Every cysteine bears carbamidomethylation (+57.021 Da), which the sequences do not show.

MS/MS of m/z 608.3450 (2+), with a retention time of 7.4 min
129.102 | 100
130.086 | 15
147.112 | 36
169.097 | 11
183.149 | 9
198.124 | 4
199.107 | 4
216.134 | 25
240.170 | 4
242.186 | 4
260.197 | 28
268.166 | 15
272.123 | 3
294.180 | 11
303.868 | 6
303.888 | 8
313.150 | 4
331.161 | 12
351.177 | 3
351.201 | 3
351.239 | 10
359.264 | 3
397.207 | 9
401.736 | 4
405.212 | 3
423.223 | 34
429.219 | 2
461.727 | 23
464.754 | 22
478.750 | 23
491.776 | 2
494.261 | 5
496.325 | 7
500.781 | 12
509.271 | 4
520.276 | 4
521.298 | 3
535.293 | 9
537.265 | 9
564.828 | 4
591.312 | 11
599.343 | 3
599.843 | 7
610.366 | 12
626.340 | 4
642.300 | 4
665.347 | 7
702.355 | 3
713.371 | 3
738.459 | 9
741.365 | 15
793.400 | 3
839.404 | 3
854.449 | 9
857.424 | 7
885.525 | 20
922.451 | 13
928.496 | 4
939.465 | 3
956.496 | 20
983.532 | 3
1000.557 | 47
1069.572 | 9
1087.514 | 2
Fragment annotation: y1-18 at 129.102, y1-17 at 130.086, y1 at 147.112, b2-18 at 198.124, b2-17 at 199.107, b2 at 216.134, y2-18 at 242.186, y2 at 260.197, b3-18 at 313.150, b3 at 331.161, int. NHV at 351.177, y3 at 359.264, b7^2+ at 429.219, b8^2+ at 478.750, y8-18^2+ at 491.776, y4 at 496.325, y8^2+ at 500.781, b9^2+ at 535.293, y9^2+ at 564.828, parent-18^2+ at 599.343, y5 at 610.366, b6-18 at 702.355, y6 at 738.459, b7 at 857.424, y7 at 885.525, a8 at 928.496, b8-17 at 939.465, b8 at 956.496, y8-17 at 983.532, y8 at 1000.557, b9 at 1069.572
Peptide: SKDFKNHVIK
Estimated probability: 0.99
Calculated monoisotopic mass: 1214.6772 Da
Precursor error: -1.4 ppm
Matched intensity: 61%
Bond coverage: 9 of 9
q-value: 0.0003
Protein match: Sorting nexin-1 (SNX1, Q13596)
Location: 486-495
Neutral mass: 1214.675 Da
Order not shown by the fragments: none
Further peaks fit a co-eluting peptide: SGRLNHQEFK, 2+, precursor 608.31. Ions: y2 at 294.180, y3 at 423.223, b6 at 665.347, b7 at 793.400, b8 at 922.451

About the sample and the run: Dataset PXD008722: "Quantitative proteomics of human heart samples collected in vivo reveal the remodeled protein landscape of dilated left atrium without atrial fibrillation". Derived from Homo sapiens. Recorded for this sample: material: right atrium biopsy; clinical group: mitral valve regurgitation; fraction: 8. The digestion used trypsin. The mass spectrometer used was Q Exactive, with HCD as the fragmentation method.